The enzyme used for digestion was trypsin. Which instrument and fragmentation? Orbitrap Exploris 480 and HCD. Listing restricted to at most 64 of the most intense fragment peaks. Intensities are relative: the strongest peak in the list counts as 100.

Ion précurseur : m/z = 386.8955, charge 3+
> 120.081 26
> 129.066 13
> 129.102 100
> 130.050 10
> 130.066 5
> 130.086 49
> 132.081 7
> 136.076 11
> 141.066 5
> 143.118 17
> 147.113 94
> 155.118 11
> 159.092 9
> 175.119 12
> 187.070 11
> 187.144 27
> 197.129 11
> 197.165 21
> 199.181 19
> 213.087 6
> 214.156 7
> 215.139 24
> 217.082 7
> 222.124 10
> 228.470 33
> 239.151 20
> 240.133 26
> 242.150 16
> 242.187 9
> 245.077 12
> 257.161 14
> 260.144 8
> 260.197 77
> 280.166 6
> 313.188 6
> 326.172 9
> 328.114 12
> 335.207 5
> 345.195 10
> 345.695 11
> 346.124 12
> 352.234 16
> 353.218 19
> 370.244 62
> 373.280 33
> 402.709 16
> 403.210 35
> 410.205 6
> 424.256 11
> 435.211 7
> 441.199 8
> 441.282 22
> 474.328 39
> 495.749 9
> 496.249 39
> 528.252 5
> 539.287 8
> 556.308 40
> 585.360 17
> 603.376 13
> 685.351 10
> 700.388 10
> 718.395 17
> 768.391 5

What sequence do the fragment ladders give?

Taking the precursor at m/z 386.8955 with its charge of 3+, we get a neutral mass of 1157.665 Da.

y ladder from the C-terminus, baseline water + proton = 19.018:
y1 147.113: +128.095 = K
y2 260.197: +113.084 = L/I
y3 373.280: +113.083 = L/I
y4 474.328: +101.048 = T
y5 603.376: +129.048 = E
y6 718.395: +115.019 = D
Remaining mass between the last y ion and MH+: 440.28 = residues left unassigned

b ions read from the N-terminal end; the starting point is a proton (1.007):
b2 257.161: +256.154 = a gap, perhaps K + Q
b3 370.244: +113.083 = L/I
b4 441.282: +71.038 = A
b5 556.308: +115.026 = D
b6 685.351: +129.043 = E

What the steps support is [256.154 Da]LADETLLK; they leave the rest open. L = Leu or Ile.

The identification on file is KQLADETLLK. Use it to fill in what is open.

256.154 = KQ (calculated 256.154)
Total: 1157.666 Da calculated, 1157.665 Da from the precursor.

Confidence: very high
Peaks accounted for: y1 +K 147.113; y2 +L 260.197; y3 +L 373.280; y3 2+ 187.144; y4 +T 474.328; y5 +E 603.376; y6 +D 718.395; b2 +KQ 257.161; b3 +L 370.244; b4 +A 441.282; b5 +D 556.308; b6 +E 685.351; y1-H2O 129.102; y1-NH3 130.086; y2-H2O 242.187; y5-H2O 585.360; y6-H2O 700.388; b2-H2O 239.151; b2-NH3 240.133; b2-H2O 2+ 120.081; b3-H2O 352.234; b3-NH3 353.218; b4-NH3 424.256; b5-NH3 539.287; b7-H2O 768.391; internal-AD 187.070; internal-TL-H2O 197.129; internal-QL-CO 214.156; internal-TL 215.139; internal-DE-CO 217.082; internal-QL 242.150; internal-DE 245.077; internal-QLA 313.188; internal-DET-H2O 328.114; internal-DET 346.124